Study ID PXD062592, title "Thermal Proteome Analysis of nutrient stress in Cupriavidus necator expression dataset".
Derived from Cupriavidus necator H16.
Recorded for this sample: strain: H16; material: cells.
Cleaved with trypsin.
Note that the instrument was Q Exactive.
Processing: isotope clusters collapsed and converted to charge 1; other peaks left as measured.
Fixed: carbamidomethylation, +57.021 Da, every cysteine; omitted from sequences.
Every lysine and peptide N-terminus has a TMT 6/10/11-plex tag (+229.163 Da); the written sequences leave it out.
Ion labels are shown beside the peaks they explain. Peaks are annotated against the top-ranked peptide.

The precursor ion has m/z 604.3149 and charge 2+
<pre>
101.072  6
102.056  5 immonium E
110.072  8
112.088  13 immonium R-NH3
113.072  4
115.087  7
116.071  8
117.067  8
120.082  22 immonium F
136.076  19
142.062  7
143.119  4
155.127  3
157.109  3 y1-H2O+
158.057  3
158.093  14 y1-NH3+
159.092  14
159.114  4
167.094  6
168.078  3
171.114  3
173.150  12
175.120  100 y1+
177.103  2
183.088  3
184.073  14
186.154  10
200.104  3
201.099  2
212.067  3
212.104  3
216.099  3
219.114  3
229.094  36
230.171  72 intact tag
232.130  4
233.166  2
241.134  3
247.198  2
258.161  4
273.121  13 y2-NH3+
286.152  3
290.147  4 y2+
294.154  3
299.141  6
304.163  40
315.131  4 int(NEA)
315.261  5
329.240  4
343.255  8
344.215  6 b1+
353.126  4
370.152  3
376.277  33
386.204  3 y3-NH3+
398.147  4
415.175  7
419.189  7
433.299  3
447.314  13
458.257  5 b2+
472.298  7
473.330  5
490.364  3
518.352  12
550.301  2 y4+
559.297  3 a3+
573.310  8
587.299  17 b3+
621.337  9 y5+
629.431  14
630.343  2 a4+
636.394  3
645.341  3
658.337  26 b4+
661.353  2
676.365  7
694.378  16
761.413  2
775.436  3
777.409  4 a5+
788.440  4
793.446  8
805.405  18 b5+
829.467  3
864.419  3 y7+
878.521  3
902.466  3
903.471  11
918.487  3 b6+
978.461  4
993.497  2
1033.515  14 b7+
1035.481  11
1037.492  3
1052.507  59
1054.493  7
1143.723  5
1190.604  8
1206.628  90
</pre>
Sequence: NNEAFLDR
Estimated probability: 0.99
Alternative assignments: none close
Formula: C49[13C]4H83N14[15N]O17 | Calculated mass: 1206.6196 Da | Intensity explained: 36% | Cleavages seen: 7 of 7 | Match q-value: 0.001 | Source protein: Serine protein kinase (prkA, Q0K3C7) | Protein positions: 312-319 | Species: Cupriavidus necator | Stretches of unproven order: none